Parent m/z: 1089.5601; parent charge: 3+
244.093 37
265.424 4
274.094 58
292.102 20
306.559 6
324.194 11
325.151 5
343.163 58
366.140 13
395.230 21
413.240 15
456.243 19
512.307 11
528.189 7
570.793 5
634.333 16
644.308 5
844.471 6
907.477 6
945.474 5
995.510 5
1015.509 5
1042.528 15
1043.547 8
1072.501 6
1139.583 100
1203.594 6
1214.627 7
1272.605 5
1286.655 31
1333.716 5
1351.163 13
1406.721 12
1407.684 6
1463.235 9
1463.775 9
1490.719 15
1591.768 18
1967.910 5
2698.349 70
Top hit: NEVLLGVDNVLIC(cam)HVTGFFPPPVDVSWSR
Match probability: 90%
Calculated monoisotopic mass: 3265.6594 Da; Matched intensity: 58%; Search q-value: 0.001; Organism: Danio rerio
Peak labels: [(244.093, "b2"), (325.151, "b3-18"), (343.163, "b3"), (456.243, "b4"), (634.333, "y5"), (945.474, "y8"), (1042.528, "y9"), (1139.583, "y10"), (1286.655, "y11"), (1490.719, "y13"), (1591.768, "y14"), (2698.349, "y24")]

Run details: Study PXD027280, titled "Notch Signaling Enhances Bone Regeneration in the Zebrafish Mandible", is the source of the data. organism=Danio rerio. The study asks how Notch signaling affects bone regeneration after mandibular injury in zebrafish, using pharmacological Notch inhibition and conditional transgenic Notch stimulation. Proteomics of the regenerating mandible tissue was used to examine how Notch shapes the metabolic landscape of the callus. Recorded for this sample: material: regenerating mandible tissue. Proteolysis was carried out with trypsin. The mass spectrometer used for acquisition was Q Exactive HF. Fragment peaks have been charge-reduced to 1+ wherever their charge could be determined.